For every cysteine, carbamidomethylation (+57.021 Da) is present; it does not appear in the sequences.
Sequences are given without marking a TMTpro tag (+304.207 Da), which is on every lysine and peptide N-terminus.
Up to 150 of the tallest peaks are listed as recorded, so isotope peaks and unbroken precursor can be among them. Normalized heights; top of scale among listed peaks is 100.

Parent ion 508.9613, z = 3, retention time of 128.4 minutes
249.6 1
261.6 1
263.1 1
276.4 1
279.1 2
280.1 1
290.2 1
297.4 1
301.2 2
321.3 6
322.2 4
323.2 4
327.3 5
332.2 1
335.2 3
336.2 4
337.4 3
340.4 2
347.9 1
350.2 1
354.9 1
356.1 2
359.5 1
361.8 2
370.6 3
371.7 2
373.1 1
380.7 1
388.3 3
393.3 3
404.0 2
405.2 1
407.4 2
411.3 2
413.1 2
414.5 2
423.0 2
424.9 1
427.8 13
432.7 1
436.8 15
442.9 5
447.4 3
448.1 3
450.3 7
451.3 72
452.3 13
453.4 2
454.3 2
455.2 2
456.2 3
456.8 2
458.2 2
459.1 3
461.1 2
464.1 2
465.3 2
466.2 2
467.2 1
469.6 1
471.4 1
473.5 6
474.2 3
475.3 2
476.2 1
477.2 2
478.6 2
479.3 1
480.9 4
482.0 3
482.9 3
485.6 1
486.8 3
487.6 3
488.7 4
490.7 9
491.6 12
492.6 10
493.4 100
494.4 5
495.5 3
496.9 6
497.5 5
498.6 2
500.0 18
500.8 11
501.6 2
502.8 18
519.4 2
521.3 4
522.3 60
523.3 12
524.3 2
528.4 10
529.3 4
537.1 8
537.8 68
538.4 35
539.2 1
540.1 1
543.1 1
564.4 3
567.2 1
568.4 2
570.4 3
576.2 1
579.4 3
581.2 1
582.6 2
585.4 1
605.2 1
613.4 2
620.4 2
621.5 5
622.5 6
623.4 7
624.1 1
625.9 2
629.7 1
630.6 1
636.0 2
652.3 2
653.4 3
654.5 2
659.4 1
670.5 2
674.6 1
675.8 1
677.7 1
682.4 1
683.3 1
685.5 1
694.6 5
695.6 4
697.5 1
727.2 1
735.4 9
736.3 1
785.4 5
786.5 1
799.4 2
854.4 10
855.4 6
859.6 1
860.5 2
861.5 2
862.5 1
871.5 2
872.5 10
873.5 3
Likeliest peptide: GLFYSMAK (0.99)
Modifications: only the fixed ones
Calculated monoisotopic mass: 1523.8667 Da
Explained intensity: 47%
Taxon: Homo sapiens
Measured neutral mass: 1523.862 Da
Residues the ladder does not order: G1-F3
Identified fragments: b6-18^2+ = 493.4 | y1 = 451.3 | b7^2+ = 537.8 | y2 = 522.3 | b5^2+ = 436.8 | b5-18^2+ = 427.8 | y2 iso1 = 523.3 | b5-18 = 854.4 | b5 = 872.5 | b3 = 622.5 | b5-18 iso1 = 855.4 | b4 = 785.4 | b5 iso1 = 873.5 | y3 = 653.4 | b4 iso1 = 786.5

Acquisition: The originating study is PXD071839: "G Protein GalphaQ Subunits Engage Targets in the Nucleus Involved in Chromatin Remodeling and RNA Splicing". Source species: Homo sapiens. Sample details: strain: HEK293A; material: cells; extract: streptavidin pulldown of biotinylated proteins; multiplexed conditions: Galphaq(Q209L)-TurboID, Galphaq(wild type)-TurboID, TurboID-CaaX control. Digestion enzyme: trypsin. The mass spectrometer used was Orbitrap Fusion, with CID as the fragmentation method. Low-resolution MS/MS; allow 0.5 m/z on fragment masses.